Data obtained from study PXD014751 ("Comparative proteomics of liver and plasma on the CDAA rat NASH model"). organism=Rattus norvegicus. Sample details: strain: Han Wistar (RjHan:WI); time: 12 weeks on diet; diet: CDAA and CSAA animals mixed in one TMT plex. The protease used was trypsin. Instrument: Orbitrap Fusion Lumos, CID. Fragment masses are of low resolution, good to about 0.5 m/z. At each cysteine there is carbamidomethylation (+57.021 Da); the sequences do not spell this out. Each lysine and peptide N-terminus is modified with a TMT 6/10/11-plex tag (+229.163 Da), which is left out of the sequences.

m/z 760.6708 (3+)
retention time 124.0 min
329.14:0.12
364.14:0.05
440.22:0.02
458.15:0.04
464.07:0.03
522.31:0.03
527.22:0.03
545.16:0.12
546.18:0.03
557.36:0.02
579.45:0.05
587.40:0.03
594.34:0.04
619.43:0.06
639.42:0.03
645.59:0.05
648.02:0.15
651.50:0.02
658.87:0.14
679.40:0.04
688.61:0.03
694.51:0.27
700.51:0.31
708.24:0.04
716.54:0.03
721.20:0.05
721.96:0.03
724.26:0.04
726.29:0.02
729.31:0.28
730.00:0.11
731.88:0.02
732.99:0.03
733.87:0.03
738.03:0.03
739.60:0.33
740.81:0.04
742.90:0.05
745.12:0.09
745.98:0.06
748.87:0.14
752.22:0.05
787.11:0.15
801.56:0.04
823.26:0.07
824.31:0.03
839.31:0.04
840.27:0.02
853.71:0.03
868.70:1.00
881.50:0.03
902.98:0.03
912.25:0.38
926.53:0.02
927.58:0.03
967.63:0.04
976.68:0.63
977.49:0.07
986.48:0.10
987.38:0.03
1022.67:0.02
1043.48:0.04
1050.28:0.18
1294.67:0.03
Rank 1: TTSCCFGGKDYSEM[Oxidation]Y [0.99]
PTMs: oxidation on M14
Formula: C91[13C]8H148N20[15N]2O33S3
Calculated mass: 2278.9950 Da
Precursor mass error: -2.0 ppm
Matched intensity: 60%
Backbone bonds with an ion: 11 of 14
Protein: Regucalcin (Rgn, Q03336)
Species: Rattus norvegicus
Precursor neutral mass: 2278.991 Da
Cleavage: one end was not made by the enzyme
Residues whose order the peaks leave open: T1-S3, G8-K9
Explained peaks:
329.14: y2
440.22: y3-H2O
458.15: y3
522.31: b7++
527.22: y4-H2O
545.16: y4
546.18: y4 isotope
619.43: y8++
648.02: y9++
679.40: b4
708.24: y5
729.31: b9++
787.11: b10++
801.56: y11++
823.26: y6
824.31: y6 isotope
839.31: b5
840.27: b5 isotope
868.70: b11++
881.50: y12++
912.25: b12++
976.68: b13++
986.48: b6
987.38: b6 isotope
1043.48: b7
1050.28: b14++
1294.67: y9